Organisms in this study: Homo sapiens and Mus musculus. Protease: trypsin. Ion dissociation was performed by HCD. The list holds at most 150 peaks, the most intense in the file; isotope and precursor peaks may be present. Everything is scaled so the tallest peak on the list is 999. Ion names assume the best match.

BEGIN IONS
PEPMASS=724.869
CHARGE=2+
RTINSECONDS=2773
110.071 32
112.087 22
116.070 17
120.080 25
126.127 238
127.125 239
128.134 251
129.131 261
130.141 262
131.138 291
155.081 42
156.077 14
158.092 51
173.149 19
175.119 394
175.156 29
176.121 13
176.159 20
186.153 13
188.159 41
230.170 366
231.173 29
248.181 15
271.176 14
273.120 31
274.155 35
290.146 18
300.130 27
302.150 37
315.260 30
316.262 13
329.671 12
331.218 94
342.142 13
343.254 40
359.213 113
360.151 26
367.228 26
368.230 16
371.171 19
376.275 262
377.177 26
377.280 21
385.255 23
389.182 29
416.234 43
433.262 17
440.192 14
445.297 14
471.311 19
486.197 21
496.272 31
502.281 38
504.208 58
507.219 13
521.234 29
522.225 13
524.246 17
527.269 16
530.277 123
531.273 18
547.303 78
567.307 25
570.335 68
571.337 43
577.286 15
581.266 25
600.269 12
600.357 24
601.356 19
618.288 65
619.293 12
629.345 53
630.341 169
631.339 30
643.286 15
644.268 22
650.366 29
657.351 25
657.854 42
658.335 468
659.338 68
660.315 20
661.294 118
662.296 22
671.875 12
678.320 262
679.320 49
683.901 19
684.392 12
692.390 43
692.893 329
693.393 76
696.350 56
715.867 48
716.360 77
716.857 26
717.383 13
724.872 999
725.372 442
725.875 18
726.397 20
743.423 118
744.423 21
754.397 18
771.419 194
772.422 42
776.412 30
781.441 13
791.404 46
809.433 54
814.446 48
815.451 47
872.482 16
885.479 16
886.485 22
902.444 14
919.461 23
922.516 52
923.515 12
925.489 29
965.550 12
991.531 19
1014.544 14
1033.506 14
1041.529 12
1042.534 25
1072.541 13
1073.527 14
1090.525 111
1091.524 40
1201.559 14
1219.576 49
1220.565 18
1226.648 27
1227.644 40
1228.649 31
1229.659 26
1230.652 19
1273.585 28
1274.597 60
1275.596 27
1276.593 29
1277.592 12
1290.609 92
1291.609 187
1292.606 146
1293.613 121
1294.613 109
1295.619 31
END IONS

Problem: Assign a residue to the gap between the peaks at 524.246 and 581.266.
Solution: Between the peaks lies a gap of 57.020, matching glycine (G), for which the residue mass is 57.021.

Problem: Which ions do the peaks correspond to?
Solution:
y1	175.119
y2	290.146
y3	377.177
y4	524.246
y5	581.266
y6	678.320
y7	791.404
y8	919.461
y9	1033.506
y10	1090.525
b1	359.213
b2	416.234
b3	530.277
b4	658.335
b5	771.419
b7	925.489
y1-NH3	158.092
y2-NH3	273.120
y3-NH3	360.151
y4-NH3	507.219
y6-H2O	660.315
y6-NH3	661.294
y8-NH3	902.444
b5-NH3	754.397
a1	331.218
a3	502.281
a4	630.341
a5	743.423
parent-H2O++	715.867
parent-NH3++	716.360
parent++	724.872
int PG	155.081
int GNQ	300.130
int PGF	302.150
int PGFS	389.182
int PGFSD	504.208
immonium R-NH3	112.087
immonium F	120.080
whole tag	230.170
reporter	126.127
reporter	127.125
reporter	128.134
reporter	129.131
reporter	130.141
reporter	131.138
y1 isotope	176.121
whole tag isotope	231.173
a4 isotope	631.339
b4 isotope	659.338
y6-NH3 isotope	662.296
y6 isotope	679.320
parent-NH3++ isotope	716.857
parent++ isotope	725.372
parent++ 2nd isotope	725.875
a5 isotope	744.423
b5 isotope	772.422
y10 isotope	1091.524

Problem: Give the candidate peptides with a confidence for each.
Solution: [+229.1629]-EGNQIPGFSDR
Certainty: almost certain

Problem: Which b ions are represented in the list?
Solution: b1, b2, b3, b4, b5 and b7.

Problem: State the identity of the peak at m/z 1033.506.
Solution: The signal at m/z 1033.506 corresponds to y9, namely the last 9 residues (NQIPGFSDR), charge 1+.

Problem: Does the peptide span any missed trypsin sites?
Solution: Zero missed sites.

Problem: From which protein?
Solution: Rab-like protein 3 (Rabl3, Q9D4V7, Mus musculus), residues 212 to 222.